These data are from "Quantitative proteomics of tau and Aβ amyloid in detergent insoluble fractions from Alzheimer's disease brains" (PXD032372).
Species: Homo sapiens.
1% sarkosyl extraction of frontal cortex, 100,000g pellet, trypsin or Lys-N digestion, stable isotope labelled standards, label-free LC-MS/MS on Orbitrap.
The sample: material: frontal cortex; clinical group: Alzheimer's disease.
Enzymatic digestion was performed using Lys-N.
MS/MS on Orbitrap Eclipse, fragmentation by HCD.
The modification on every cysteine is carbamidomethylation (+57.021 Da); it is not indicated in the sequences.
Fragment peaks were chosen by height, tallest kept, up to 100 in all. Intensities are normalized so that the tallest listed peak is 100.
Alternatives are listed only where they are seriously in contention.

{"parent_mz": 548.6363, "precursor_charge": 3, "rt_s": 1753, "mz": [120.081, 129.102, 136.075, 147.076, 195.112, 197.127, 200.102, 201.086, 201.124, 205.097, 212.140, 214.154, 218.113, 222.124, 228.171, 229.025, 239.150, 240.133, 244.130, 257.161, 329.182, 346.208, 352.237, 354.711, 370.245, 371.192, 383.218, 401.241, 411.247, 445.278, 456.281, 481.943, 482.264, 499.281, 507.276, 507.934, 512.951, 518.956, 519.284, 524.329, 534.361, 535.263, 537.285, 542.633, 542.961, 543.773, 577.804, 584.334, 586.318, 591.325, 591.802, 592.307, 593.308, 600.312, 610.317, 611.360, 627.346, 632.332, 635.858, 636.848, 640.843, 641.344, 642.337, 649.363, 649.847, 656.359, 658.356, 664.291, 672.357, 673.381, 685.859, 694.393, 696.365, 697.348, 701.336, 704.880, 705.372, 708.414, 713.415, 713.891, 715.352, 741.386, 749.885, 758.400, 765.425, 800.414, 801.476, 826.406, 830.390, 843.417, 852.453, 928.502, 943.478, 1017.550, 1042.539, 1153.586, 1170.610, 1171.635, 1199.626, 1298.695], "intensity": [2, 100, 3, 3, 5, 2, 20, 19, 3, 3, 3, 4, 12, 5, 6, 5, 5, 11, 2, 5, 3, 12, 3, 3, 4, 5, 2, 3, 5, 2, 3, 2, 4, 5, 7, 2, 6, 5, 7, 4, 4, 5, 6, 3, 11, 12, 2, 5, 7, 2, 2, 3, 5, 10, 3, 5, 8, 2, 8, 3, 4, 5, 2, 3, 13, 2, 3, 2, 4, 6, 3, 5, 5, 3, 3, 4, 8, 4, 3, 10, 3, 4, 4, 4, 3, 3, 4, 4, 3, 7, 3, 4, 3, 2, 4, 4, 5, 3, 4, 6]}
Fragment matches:
- y_2 +QA, 218.11
- y_3 +K, 346.21
- y_4 +V, 445.28
- y_6 +DL, 673.38
- y_7 +K, 801.48
- y_7 2+, 401.24
- y_9 +SE, 1017.55
- y_13 2+, 758.40
- b_2 +KQ, 257.16
- b_3 +L, 370.25
- b_4 +E, 499.28
- b_5 +Q, 627.35
- b_7 +SE, 843.42
- b_9 2+ +KD, 543.77
- b_10 +L, 1199.63
- b_10 2+, 600.31
- b_11 +V, 1298.70
- b_11 2+, 649.85
- b_12 2+ +K, 713.89
- y_2-H2O, 200.10
- y_2-NH3, 201.09
- y_3-NH3, 329.18
- y_6-NH3, 656.36
- y_12-NH3 2+, 685.86
- y_13-NH3 2+, 749.89
- b_2-H2O, 239.15
- b_2-NH3, 240.13
- b_2-H2O 2+, 120.08
- b_3-H2O, 352.24
- b_4-NH3, 482.26
- b_5-NH3, 610.32
- b_6-H2O, 696.37
- b_6-NH3, 697.35
- b_7-NH3, 826.41
- b_9-NH3 2+, 535.26
- b_10-NH3 2+, 591.80
- b_11-H2O 2+, 640.84
- b_11-NH3 2+, 641.34
- b_12-H2O 2+, 704.88
- b_12-NH3 2+, 705.37
- p-H2O 3+, 542.63
- p-NH3 3+, 542.96
- internal VK, 228.17
- internal KD, 244.13
- internal QLE, 371.19
- internal KDLV, 456.28
- b_10-NH3 2+ isotope, 592.31
Likeliest peptide: KQLEQSEKDLVKQA
Confidence in the match: very strong
Mods: none | Molecular formula: C70H122N20O25 | Intensity explained: 49% | Bond coverage: 11 of 13 | Protein: Protein RUFY3 (RUFY3, Q7L099) | Neutral mass: 1642.887 Da | Order not fixed by the main ion series: S6-E7, Q13-A14
Likely co-fragmented peptide: KQEYDESGPSIVHR, 3+, precursor 548.94. Ions: y_3 411.25, y_4 524.33, y_5 611.36, b_5 664.29, y_6 708.41